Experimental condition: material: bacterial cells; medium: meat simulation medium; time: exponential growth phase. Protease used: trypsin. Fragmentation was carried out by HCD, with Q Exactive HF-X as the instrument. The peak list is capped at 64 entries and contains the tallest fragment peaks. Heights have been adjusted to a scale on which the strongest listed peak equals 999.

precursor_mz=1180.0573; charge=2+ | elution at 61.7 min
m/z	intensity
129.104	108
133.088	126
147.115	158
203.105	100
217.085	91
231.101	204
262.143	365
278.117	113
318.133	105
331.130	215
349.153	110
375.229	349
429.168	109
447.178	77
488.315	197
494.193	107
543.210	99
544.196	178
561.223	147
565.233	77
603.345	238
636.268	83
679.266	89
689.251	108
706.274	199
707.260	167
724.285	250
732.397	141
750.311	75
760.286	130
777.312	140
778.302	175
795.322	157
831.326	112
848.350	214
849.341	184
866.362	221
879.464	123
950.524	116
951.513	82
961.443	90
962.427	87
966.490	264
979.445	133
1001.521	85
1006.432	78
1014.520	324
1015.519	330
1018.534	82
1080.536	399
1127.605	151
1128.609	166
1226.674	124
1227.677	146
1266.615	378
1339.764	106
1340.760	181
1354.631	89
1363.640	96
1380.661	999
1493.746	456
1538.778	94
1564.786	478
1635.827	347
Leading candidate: TESENYAAINWNSFEDIIDK (confidence 99%)
Calculated mass: 2358.0652 Da
Bond coverage: 17 of 19
Order not fixed by the main ion series: T1-E2, F14-E15
Ion assignments:
129.104  y1-H2O
147.115  y1
203.105  a2
217.085  int ES
231.101  b2
262.143  y2
278.117  int NY
318.133  b3
331.130  int SEN
349.153  int NYA
375.229  y3
429.168  b4-H2O
447.178  b4
488.315  y4
494.193  int SENY
543.210  b5-H2O
544.196  b5-NH3
561.223  b5
603.345  y5
706.274  b6-H2O
707.260  b6-NH3
724.285  b6
777.312  b7-H2O
778.302  b7-NH3
795.322  b7
848.350  b8-H2O
849.341  b8-NH3
866.362  b8
879.464  y7
961.443  b9-H2O
962.427  b9-NH3
966.490  y8
979.445  b9
1080.536  y9
1266.615  y10
1363.640  y11-NH3
1380.661  y11
1493.746  y12
1564.786  y13
1635.827  y14